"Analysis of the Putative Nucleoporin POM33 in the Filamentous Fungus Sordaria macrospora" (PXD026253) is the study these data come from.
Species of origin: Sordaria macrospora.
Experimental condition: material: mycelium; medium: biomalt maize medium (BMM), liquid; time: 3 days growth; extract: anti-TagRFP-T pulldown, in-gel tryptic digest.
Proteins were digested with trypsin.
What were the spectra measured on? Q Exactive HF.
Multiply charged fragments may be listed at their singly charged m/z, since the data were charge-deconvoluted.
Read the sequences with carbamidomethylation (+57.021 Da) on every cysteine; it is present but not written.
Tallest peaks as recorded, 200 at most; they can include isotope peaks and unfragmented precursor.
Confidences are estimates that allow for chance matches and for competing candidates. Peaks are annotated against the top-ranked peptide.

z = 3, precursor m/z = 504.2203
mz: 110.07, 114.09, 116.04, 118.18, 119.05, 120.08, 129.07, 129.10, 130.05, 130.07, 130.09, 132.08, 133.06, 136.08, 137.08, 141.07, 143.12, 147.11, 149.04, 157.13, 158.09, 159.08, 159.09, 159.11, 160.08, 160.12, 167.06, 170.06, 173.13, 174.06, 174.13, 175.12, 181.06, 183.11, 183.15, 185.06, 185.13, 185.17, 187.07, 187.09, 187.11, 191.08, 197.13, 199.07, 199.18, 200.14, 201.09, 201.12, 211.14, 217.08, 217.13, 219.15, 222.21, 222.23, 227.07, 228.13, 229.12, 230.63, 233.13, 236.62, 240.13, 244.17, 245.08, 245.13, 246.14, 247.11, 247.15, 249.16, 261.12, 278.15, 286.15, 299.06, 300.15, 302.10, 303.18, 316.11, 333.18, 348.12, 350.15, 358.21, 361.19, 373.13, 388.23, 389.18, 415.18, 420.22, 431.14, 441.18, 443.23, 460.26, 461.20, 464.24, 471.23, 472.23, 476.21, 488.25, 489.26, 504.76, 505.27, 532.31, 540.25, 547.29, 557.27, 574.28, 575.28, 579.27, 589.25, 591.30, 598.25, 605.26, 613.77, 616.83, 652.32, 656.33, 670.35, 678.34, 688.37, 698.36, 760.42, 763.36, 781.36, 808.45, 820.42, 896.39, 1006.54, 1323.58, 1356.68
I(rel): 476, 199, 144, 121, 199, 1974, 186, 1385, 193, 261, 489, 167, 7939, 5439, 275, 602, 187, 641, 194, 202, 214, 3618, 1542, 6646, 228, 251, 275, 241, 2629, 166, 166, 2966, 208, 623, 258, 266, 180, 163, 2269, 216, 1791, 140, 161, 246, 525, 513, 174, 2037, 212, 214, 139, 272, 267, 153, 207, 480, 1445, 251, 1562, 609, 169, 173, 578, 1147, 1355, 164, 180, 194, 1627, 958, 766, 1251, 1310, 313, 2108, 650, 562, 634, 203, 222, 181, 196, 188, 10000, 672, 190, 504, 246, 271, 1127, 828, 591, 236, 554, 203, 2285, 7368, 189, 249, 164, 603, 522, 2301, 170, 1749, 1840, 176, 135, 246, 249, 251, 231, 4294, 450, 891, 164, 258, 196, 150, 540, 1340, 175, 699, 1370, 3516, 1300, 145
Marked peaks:
- y1 +R, 175.12
- y2 +Q, 303.18
- y3 +W, 489.26
- y3 2+, 245.13
- y4 +Y, 652.32
- y5 +E, 781.36
- y6 +D, 896.39
- b2 +DA, 187.07
- b3 +L, 300.15
- b4 +D, 415.18
- y1-NH3, 158.09
- y2-NH3, 286.15
- y3-NH3, 472.23
- y3-NH3 2+, 236.62
- a2, 159.08
- int. DAE, 316.11
- int. DAED, 431.14
- imm Y, 136.08
- imm W, 159.09
- imm Y M+1, 137.08
- a2 M+1, 160.08
Candidate: DALDAEDEYWQR
Certainty: 0.99
Other possibilities: none
Modified residues: none | Explained intensity: 33% | Cleavages seen: 9 of 11 | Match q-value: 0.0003 | Protein match: Amino acid permease/ SLC12A domain-containing protein (SMACR_09625, A0A8S8ZFP5) | Protein positions: 540-551 | Neutral mass: 1509.639 Da | Stretches of unproven order: D1-A2, A5-E6